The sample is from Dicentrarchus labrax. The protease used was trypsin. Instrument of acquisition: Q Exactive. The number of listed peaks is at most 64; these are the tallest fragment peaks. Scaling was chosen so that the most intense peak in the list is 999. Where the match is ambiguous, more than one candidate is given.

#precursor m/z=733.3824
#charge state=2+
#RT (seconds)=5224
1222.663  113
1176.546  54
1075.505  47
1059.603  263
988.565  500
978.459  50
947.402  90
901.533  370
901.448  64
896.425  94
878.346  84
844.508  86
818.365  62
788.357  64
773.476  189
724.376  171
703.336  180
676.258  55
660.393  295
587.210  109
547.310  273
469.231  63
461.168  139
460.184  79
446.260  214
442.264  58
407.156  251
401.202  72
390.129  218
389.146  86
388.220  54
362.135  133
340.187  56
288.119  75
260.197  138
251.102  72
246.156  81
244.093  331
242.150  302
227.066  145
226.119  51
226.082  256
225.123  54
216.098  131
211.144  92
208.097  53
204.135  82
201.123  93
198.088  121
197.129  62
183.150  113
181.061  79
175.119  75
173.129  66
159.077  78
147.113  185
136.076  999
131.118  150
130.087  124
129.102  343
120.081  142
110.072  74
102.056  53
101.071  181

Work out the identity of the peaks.
147.113 = y1 +K, 260.197 = y2 +L, 446.260 = y4 +GE, 547.310 = y5 +T, 660.393 = y6 +L, 773.476 = y7 +L, 844.508 = y8 +A, 901.533 = y9 +G, 988.565 = y10 +S, 1059.603 = y11 +A, 1222.663 = y12 +Y, 244.093 = b2 +QD, 407.156 = b3 +Y, 129.102 = y1-H2O, 130.087 = y1-NH3, 442.264 = y9-H2O²⁺, 226.082 = b2-H2O, 227.066 = b2-NH3, 389.146 = b3-H2O, 390.129 = b3-NH3, 460.184 = b4-H2O, 461.168 = b4-NH3, 676.258 = b7-NH3, 788.357 = b8-H2O, 901.448 = b9-H2O, 101.071 = a1, 216.098 = a2, 724.376 = parent-H2O²⁺, 159.077 = internal AS, 242.150 = internal GAL, 288.119 = internal TGE, 401.202 = internal LTGE, 102.056 = E immonium, 136.076 = Y immonium

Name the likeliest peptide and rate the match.
QDYASGALLTGELK - near certain, 99%

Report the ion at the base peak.
That's Y immonium at m/z 136.076, in other words the immonium ion of tyrosine.

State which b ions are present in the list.
b2 and b3.

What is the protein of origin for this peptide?
Tryptophan--tRNA ligase, cytoplasmic (wars1, A0A8C4DBT9), residues 424 to 437.

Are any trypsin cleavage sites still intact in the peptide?
None were missed.